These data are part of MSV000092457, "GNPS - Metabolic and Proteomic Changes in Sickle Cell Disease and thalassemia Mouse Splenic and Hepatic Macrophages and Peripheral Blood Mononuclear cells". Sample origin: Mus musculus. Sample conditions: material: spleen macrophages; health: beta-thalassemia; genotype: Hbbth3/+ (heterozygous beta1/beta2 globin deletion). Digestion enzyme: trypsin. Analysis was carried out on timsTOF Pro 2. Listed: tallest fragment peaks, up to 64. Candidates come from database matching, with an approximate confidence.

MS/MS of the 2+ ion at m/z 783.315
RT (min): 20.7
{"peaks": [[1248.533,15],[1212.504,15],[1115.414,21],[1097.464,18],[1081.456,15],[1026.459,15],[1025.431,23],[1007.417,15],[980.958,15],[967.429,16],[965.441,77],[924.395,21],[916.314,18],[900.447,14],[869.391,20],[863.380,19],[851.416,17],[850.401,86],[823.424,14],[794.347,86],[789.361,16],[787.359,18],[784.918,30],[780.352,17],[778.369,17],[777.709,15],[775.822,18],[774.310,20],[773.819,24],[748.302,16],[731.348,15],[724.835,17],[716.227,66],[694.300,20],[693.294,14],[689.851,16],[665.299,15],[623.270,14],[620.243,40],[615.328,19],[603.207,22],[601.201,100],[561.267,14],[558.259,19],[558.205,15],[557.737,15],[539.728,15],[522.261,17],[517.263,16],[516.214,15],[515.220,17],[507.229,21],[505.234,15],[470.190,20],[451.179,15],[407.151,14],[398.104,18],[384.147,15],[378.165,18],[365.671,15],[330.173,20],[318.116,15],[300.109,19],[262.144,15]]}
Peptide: C(pyrocam)RDADDAEQAFER, tentative, 60%
Neutral mass: 1564.615 Da
Fragment assignments:
300.109,b2
505.234,y4-17
522.261,y4
558.205,b10^2+
601.201,b5
716.227,b6
774.310,precursor-18^2+
850.401,y7
916.314,b8
965.441,y8
1115.414,b10
1248.533,y11-18